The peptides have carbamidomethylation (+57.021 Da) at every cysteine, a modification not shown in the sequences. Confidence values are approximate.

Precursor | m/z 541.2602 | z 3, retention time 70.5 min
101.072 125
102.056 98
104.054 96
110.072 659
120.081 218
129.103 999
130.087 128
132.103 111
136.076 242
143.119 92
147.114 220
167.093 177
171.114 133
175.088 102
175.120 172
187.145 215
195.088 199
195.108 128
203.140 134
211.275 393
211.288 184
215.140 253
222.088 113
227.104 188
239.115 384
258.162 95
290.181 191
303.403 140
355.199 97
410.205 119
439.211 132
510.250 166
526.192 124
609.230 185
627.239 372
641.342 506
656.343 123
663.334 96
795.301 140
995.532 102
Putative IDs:
1. THDDGTPEKPFGHAL (0.90)
Mods: none; Monoisotopic mass: 1620.7532 Da; Bond coverage: 6 of 14; From protein: 60S ribosomal protein L27 (RpL27, Q9VBN5); Residues: 28-42; Neutral mass: 1620.759 Da; Specificity: one end was not made by the enzyme; Residues the ladder does not order: T1-H2, D3-G5, P7-K9, P10-H13
Assigned peaks:
- 110.072: imm. H
- 641.342: y6
- 239.115: b2
- 627.239: b6
- 120.081: imm. F
- 609.230: b6-H2O
- 510.250: int PFGHA
- 203.140: y2
- 439.211: int PFGH
- 526.192: b5
- 656.343: int PEKPFG
- 132.103: y1
- 995.532: y9
- 102.056: imm. E
- 355.199: int PEK

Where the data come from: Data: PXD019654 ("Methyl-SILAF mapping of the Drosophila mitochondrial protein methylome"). The sample under study is from Drosophila melanogaster. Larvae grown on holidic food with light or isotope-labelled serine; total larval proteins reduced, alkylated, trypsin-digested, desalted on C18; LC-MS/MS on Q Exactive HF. Proteins were digested with trypsin. Method used for fragmentation: HCD.